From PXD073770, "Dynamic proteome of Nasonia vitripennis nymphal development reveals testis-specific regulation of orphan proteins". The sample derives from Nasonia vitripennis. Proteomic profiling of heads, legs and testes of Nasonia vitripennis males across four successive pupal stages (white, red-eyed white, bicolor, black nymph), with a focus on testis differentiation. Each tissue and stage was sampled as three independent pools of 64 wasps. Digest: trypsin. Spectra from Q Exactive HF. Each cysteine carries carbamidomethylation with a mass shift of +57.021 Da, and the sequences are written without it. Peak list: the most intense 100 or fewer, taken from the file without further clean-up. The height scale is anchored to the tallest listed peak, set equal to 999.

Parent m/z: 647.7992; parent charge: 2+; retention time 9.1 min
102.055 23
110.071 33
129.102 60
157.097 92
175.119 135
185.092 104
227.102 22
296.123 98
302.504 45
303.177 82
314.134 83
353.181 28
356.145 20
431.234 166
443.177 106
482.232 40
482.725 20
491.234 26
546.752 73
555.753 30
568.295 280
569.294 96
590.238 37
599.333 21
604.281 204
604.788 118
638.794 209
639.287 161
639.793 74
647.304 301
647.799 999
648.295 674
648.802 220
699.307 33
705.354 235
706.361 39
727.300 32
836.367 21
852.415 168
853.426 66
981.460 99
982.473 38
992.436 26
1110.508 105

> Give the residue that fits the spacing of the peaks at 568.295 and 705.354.
A gap of 137.059 fits histidine (H), residue mass 137.059.

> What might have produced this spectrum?
SPEEFHHQQR 0.99

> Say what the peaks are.
| m/z | ion |
|---|---|
| 175.119 | y1 +R |
| 303.177 | y2 +Q |
| 431.234 | y3 +Q |
| 568.295 | y4 +H |
| 705.354 | y5 +H |
| 353.181 | y5²⁺ |
| 852.415 | y6 +F |
| 981.460 | y7 +E |
| 491.234 | y7²⁺ |
| 1110.508 | y8 +E |
| 555.753 | y8²⁺ |
| 604.281 | y9²⁺ +P |
| 185.092 | b2 +SP |
| 314.134 | b3 +E |
| 443.177 | b4 +E |
| 590.238 | b5 +F |
| 727.300 | b6 +H |
| 992.436 | b8 +HQ |
| 482.232 | y7-H2O²⁺ |
| 482.725 | y7-NH3²⁺ |
| 546.752 | y8-H2O²⁺ |
| 296.123 | b3-H2O |
| 157.097 | a2 |
| 699.307 | a6 |
| 638.794 | precursor-H2O²⁺ |
| 639.287 | precursor-NH3²⁺ |
| 647.799 | precursor²⁺ |
| 227.102 | int. PE |
| 356.145 | int. PEE |
| 102.055 | Imm-E |
| 110.071 | Imm-H |
| 569.294 | y4 isotope |
| 604.788 | y9²⁺ isotope |
| 639.793 | precursor-NH3²⁺ isotope |
| 648.295 | precursor²⁺ isotope |
| 648.802 | precursor²⁺ 2nd isotope |
| 706.361 | y5 isotope |
| 853.426 | y6 isotope |

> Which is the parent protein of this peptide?
Lamin Dm0 (100122279, A0A7M7QTU7), residues 583 to 592.

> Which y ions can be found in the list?
y1, y2, y3, y4, y5, y6, y7, y8 and y9.

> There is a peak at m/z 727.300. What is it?
Peak at m/z 727.300, assigned b6: the first 6 residues (SPEEFH), charge 1+.